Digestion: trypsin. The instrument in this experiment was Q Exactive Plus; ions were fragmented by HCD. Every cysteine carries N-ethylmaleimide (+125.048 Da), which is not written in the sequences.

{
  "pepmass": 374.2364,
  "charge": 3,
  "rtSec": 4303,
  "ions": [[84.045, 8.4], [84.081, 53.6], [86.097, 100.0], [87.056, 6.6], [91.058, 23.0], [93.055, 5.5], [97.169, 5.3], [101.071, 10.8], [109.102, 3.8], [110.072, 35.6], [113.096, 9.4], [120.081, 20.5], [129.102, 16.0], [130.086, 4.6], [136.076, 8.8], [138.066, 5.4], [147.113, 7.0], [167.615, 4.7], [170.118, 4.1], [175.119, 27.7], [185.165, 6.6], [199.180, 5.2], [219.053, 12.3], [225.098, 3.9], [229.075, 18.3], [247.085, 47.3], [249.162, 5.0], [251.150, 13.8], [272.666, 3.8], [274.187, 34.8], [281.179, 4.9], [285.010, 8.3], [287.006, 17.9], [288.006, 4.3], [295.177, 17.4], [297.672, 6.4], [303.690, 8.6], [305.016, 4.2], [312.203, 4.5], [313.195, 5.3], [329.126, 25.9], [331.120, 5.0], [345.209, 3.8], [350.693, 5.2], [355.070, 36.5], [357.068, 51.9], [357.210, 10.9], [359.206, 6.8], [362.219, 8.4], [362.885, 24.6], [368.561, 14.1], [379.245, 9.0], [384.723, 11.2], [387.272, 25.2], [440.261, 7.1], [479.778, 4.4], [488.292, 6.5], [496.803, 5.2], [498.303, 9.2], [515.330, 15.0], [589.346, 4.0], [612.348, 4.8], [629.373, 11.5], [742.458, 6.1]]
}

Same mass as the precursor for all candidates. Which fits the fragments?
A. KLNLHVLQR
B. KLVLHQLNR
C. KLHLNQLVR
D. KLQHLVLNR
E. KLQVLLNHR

Pick C, KLHLNQLVR.

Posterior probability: 99%
Peak annotations: 175.119 -> y1 | 274.187 -> y2 | 387.272 -> y3 | 515.330 -> y4 | 629.373 -> y5 | 742.458 -> y6 | 440.261 -> y7 2+ | 496.803 -> y8 2+ | 379.245 -> b3 | 303.690 -> b5 2+ | 498.303 -> y4-NH3 | 612.348 -> y5-NH3 | 488.292 -> y8-NH3 2+ | 362.219 -> b3-NH3 | 589.346 -> b5-NH3 | 295.177 -> b5-NH3 2+ | 359.206 -> b6-NH3 2+ | 368.561 -> prec-NH3 3+ | 84.045 -> imm. Q-NH3 | 84.081 -> imm. K-NH3 | 86.097 -> imm. L/I | 87.056 -> imm. N | 101.071 -> imm. Q | 110.072 -> imm. H